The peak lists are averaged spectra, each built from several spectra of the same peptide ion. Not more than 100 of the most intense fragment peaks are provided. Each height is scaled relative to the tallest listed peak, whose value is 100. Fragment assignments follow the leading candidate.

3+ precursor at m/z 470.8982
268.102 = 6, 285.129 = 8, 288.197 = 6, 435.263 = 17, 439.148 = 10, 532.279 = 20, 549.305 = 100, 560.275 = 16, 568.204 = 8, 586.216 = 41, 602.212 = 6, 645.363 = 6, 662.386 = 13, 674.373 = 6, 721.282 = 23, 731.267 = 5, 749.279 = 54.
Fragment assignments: 288.197 y2 | 435.263 y3 | 549.305 y4 | 662.386 y5 | 285.129 b2 | 586.216 b5 | 749.279 b6 | 532.279 y4-17 | 645.363 y5-17 | 568.204 b5-18 | 731.267 b6-18 | 721.282 a6 | 439.148 internal HADD
Peptide: FHADDYINFLR, probability 0.99
Matched intensity: 90%
Backbone bonds with an ion: 6 of 10

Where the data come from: Sample from Zea mays. Fragment ions were generated by CID.